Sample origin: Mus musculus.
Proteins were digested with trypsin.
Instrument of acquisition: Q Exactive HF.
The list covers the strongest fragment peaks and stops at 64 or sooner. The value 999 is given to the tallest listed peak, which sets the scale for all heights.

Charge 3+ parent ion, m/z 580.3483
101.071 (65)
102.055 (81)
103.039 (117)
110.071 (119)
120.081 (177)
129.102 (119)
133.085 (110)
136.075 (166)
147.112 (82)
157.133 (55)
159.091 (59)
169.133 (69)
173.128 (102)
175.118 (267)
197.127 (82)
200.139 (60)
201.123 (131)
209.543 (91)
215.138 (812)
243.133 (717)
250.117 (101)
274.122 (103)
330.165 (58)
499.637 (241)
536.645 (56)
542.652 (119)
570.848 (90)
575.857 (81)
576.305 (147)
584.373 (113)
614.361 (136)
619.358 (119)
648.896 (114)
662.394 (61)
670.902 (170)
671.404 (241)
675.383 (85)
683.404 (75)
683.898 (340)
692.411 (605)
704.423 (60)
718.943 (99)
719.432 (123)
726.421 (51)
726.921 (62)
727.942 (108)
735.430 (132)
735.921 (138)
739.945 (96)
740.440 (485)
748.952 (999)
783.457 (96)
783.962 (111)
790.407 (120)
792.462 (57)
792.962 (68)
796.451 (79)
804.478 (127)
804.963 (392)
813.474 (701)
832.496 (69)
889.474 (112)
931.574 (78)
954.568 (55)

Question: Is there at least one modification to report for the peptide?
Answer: No, none to report.

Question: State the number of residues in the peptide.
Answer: 14 amino acid residues.

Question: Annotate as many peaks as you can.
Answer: [(101.071, "immonium Q"), (102.055, "immonium E"), (173.128, "internal IS-28"), (175.118, "y1"), (201.123, "internal IS"), (215.138, "a2"), (243.133, "b2"), (330.165, "internal EIS"), (499.637, "y12(3+)"), (542.652, "y13(3+)"), (575.857, "y9-17(2+)"), (584.373, "y9(2+)"), (648.896, "y10(2+)"), (683.404, "y11-18(2+)"), (683.898, "y11-17(2+)"), (692.411, "y11(2+)"), (726.421, "b12(2+)"), (726.921, "b12(2+) 13C"), (739.945, "y12-18(2+)"), (740.440, "y12-17(2+)"), (748.952, "y12(2+)"), (804.963, "y13-17(2+)"), (813.474, "y13(2+)")]

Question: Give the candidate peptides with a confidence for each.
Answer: IEISELNRVIQRLR (confidence 99%)